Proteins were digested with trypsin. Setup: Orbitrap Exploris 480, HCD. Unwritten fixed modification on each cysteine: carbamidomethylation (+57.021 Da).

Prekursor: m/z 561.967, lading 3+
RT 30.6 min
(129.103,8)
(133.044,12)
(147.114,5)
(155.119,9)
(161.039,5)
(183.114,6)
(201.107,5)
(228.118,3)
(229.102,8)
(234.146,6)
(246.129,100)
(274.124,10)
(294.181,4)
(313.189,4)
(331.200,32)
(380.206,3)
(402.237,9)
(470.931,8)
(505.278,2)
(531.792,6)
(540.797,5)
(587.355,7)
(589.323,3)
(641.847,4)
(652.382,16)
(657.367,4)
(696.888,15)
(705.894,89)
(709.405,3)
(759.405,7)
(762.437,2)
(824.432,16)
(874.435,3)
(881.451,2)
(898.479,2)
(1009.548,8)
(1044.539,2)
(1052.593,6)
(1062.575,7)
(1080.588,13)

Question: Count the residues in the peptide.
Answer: A total of 16 residues.

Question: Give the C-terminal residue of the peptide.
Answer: Lysine, written K.

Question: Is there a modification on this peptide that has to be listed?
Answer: Yes, the peptide has deamidation on N10.

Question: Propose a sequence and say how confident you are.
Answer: CLPIRGIDGN(deam)GKAPSK [confident, 98%]

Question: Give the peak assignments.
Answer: y(1)-H2O = 129.103; a(1) = 133.044; y(1) = 147.114; y(2) = 234.146; a(2) = 246.129; b(2) = 274.124; y(6)^2 = 294.181; y(3)-H2O = 313.189; y(3) = 331.200; y(8)^2 = 380.206; y(4) = 402.237; y(14)^3 = 470.931; y(6) = 587.355; internal-PIRGID = 652.382; y(13)^2 = 657.367; y(14)-H2O^2 = 696.888; y(14)^2 = 705.894; y(8) = 759.405; y(15)^2 = 762.437; y(9) = 874.435; y(11) = 1044.539